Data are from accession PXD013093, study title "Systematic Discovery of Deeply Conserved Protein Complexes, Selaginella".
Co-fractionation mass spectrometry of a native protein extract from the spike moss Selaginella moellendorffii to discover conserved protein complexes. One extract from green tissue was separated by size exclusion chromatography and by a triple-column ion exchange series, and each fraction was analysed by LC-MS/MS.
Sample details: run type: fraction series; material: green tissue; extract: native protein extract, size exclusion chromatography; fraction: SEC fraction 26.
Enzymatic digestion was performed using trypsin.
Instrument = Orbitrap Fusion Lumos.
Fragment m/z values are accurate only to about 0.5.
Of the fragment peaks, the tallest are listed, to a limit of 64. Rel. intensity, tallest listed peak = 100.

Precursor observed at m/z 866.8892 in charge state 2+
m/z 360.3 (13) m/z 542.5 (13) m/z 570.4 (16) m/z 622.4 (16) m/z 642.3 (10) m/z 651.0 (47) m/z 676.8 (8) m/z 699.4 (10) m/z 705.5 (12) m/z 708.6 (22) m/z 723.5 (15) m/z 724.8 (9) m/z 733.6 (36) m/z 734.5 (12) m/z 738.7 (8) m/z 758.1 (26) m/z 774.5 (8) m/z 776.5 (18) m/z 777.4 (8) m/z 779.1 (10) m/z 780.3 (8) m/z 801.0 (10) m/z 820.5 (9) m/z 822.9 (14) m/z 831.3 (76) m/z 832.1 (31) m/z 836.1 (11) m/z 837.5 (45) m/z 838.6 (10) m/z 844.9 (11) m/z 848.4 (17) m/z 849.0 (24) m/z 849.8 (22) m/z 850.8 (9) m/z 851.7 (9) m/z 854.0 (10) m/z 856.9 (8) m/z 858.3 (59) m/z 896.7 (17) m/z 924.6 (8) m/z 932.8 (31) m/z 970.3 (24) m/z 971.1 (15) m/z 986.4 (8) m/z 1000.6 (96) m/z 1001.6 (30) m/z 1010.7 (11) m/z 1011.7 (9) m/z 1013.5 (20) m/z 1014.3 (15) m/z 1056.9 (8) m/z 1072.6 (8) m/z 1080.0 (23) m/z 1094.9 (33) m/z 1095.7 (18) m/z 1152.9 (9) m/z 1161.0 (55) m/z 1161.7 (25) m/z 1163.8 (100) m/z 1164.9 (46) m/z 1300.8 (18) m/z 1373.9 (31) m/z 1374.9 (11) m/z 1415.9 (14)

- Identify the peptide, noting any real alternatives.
  - AFVDHYYNTFDANR 99%

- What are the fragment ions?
  360.3 y3+
542.5 a5+
570.4 b5+
622.4 y5+
651.0 y10++
705.5 a6+ or y6-H2O+
708.6 y11++
723.5 y6+
733.6 b6+
734.5 b6+ M+1
758.1 y12++
820.5 y7-NH3+
837.5 y7+
838.6 y7+ M+1
858.3 prec-H2O++
896.7 b7+
1000.6 y8+
1001.6 y8+ M+1
1010.7 b8+
1011.7 b8+ M+1
1163.8 y9+
1164.9 y9+ M+1
1300.8 y10+
1373.9 b11+
1374.9 b11+ M+1
1415.9 y11+

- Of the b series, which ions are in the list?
  b5, b6, b7, b8 and b11.

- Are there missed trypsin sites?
  None present.